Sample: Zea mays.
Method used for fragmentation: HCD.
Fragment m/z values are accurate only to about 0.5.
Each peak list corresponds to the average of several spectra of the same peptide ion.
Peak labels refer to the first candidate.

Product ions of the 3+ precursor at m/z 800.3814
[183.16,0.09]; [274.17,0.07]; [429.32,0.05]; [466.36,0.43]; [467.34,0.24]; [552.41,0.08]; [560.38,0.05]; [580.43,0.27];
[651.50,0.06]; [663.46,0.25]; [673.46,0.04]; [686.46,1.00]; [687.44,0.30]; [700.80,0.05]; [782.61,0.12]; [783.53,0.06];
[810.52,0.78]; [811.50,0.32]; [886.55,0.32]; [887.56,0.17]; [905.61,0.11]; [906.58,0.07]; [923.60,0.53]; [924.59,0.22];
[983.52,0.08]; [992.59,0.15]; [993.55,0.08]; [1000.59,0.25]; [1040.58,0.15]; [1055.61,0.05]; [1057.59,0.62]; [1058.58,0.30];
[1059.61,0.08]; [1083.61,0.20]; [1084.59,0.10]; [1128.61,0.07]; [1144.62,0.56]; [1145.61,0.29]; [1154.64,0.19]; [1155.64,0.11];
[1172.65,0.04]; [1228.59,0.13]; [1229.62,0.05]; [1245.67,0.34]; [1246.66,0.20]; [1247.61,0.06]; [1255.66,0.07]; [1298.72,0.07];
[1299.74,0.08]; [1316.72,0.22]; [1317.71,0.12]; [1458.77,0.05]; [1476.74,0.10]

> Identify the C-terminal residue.
R, arginine.

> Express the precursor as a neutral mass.
2398.122 Da, obtained as 3 × (m/z − 1.00728).

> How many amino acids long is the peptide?
A total of 22 residues.

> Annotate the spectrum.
[(466.36, "y4"), (552.41, "a5"), (580.43, "b5"), (663.46, "b6-H2O"), (686.46, "y6"), (687.44, "y6 M+1"), (810.52, "b7"), (811.50, "b7 M+1"), (886.55, "y8"), (887.56, "y8 M+1"), (905.61, "b8-H2O"), (906.58, "b8-H2O M+1"), (923.60, "b8"), (924.59, "b8 M+1"), (983.52, "y9-NH3"), (1000.59, "y9"), (1040.58, "y10-NH3"), (1055.61, "a9"), (1057.59, "y10"), (1058.58, "y10 M+1"), (1083.61, "b9"), (1084.59, "b9 M+1"), (1144.62, "y11"), (1145.61, "y11 M+1"), (1154.64, "b10"), (1155.64, "b10 M+1"), (1228.59, "y12-NH3"), (1229.62, "y12-NH3 M+1"), (1245.67, "y12"), (1246.66, "y12 M+1"), (1255.66, "b11"), (1298.72, "y13-H2O"), (1299.74, "y13-NH3"), (1316.72, "y13"), (1317.71, "y13 M+1"), (1458.77, "y14-H2O"), (1476.74, "y14")]

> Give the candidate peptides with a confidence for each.
HLSELTELC(cam)ATSGNSLGYGFSR (99%)

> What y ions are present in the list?
y4, y6, y8, y9, y10, y11, y12, y13 and y14.

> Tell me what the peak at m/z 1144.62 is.
m/z: 1144.62 | Ion: y11 | Description: the last 11 residues (SGNSLGYGFSR), charge 1+

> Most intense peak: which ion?
For m/z 686.46, the assignment is y6: the last 6 residues (GYGFSR), charge 1+.